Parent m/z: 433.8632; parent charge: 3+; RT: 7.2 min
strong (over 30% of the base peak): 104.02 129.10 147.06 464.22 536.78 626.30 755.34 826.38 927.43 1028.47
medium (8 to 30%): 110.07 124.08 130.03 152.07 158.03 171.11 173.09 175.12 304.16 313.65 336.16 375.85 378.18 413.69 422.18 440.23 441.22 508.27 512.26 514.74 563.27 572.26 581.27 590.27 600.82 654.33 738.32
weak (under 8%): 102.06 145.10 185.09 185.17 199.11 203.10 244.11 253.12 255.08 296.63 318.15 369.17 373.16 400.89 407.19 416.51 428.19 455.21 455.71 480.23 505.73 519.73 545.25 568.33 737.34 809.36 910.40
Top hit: C(+71.04)PTTAENAHER
Confidence in the match: 0.90
PTMs: propionamide on C1
Chemical formula: C51H82N18O20S
Mass error: +0.3 ppm
Bond coverage: 10 of 10
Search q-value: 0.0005
Organism: Akkermansia muciniphila
Neutral mass: 1298.568 Da
Order taken from the database: none
Interpreted peaks: imm. E = 102.06; imm. H = 110.07; internal-TA-28 = 145.10; a1 = 147.06; internal-PT-28 = 171.11; internal-TA = 173.09; y1 = 175.12; internal-TT-18 = 185.09; internal-PT = 199.11; internal-TT = 203.10; a2 = 244.11; y2 = 304.16; y5^2+ = 313.65; y6-18^2+ = 369.17; b3 = 373.16; y10^3+ = 375.85; y6^2+ = 378.18; y7^2+ = 413.69; prec-17^3+ = 428.19; y3 = 441.22; y8-18^2+ = 455.21; y8-17^2+ = 455.71; y8^2+ = 464.22; y9-18^2+ = 505.73; y4 = 512.26; y9^2+ = 514.74; b5 = 545.25; y10^2+ = 563.27; y5 = 626.30; y6-18 = 737.34; y6-17 = 738.32; y6 = 755.34; y7-17 = 809.36; y7 = 826.38; y8-17 = 910.40; y8 = 927.43; y9 = 1028.47

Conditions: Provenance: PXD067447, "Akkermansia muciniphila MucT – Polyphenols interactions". Organism: Akkermansia muciniphila ATCC BAA-835. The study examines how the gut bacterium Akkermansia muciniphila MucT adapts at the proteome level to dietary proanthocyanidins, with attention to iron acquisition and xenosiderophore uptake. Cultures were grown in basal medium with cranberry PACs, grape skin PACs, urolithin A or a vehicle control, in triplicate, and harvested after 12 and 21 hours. Sample details: strain: MucT (ATCC BAA-835); material: cells; medium: basal medium; treatment: vehicle control; time: 12 h. The peptides result from digestion with trypsin. The mass spectrometer used was Orbitrap Exploris 480, with HCD as the fragmentation method.